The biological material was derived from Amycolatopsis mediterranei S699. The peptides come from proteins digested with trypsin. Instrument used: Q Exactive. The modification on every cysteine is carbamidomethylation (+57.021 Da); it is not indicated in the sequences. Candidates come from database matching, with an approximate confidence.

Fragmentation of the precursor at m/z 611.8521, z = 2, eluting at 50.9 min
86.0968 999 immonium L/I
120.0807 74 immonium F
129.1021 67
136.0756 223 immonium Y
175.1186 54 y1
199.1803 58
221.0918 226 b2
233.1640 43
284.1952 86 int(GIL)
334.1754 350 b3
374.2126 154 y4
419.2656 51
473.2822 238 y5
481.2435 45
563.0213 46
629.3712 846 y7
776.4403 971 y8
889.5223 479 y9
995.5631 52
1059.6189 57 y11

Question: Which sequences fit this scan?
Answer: YGILFGVVGAAR
Estimated probability: 99%
Lower-ranked matches: -